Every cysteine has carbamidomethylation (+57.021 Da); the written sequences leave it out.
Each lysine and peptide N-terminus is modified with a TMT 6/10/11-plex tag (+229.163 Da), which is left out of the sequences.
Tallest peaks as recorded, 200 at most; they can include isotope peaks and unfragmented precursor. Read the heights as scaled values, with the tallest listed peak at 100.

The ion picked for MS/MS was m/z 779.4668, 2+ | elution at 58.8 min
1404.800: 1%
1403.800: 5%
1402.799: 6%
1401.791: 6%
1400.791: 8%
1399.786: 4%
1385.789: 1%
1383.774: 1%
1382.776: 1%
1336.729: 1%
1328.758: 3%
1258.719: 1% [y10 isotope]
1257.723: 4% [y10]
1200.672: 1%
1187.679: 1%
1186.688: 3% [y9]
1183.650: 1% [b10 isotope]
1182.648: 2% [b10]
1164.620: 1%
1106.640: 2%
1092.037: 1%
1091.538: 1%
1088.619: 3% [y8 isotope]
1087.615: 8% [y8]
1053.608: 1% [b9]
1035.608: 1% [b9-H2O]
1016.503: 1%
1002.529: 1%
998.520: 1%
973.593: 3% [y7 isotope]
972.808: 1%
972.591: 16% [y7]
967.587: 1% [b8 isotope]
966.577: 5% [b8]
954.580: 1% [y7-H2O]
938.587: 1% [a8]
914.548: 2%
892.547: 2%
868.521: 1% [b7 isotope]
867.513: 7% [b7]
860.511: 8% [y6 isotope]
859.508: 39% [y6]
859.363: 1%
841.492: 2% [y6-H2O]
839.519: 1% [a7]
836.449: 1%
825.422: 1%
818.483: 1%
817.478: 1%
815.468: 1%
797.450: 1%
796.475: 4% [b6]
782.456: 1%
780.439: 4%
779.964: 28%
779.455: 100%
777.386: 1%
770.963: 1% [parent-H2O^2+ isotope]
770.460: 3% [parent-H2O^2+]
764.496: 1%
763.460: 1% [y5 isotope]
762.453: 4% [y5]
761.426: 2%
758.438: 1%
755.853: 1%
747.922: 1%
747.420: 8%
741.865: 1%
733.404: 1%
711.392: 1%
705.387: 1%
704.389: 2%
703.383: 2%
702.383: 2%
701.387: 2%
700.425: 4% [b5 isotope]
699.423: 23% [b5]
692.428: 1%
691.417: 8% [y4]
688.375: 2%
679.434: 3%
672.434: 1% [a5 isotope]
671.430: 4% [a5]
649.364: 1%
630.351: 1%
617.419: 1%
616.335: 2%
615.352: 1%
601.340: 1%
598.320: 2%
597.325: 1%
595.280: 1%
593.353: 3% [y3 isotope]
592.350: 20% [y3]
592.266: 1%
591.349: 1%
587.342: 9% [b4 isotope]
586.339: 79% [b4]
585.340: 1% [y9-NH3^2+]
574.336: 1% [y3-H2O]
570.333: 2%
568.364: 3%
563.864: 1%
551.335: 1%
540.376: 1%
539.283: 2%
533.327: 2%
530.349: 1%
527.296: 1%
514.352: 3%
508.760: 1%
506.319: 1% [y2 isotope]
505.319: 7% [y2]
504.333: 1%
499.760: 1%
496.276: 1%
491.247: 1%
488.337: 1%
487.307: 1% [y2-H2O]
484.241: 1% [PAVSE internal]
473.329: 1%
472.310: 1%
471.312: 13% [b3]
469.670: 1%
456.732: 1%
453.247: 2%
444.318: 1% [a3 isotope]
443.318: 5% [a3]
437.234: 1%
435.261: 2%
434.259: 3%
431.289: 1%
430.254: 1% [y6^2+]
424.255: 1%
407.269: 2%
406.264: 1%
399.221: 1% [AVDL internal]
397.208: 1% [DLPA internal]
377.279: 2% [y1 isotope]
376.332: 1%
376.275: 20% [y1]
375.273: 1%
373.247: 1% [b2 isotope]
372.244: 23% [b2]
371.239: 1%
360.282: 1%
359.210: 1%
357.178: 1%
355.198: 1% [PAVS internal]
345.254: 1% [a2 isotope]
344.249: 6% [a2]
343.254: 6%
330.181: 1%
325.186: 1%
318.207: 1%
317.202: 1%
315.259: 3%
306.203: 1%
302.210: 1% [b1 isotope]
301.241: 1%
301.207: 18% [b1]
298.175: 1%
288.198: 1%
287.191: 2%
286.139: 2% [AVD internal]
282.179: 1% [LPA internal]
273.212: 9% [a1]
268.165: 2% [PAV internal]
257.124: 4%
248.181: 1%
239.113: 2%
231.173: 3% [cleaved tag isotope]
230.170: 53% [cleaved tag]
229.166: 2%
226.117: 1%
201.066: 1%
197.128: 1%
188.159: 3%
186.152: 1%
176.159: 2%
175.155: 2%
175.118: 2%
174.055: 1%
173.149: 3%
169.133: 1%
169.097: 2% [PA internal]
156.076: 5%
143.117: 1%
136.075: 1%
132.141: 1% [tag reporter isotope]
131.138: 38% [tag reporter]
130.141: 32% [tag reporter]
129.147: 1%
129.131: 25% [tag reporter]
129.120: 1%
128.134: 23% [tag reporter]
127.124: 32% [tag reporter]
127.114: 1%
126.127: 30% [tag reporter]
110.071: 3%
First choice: AAVDLPAVSEK
Est. probability: 0.99
Could also be: nothing close
Mods: only the fixed ones; Elemental formula: C64[13C]8H122N14[15N]2O21; Theoretical neutral mass: 1556.9180 Da; Precursor mass error: +0.7 ppm; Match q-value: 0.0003; Cleavage: one end was not made by the enzyme

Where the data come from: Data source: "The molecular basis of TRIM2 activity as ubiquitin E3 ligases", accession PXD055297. The study covers Homo sapiens and Mus musculus. Sample details: method: TMT isobaric labelling, high pH reversed-phase fractionation, nanoLC-MS/MS DDA; fraction: fraction 11. Peptides were produced with trypsin as the protease. The data were collected using HCD fragmentation.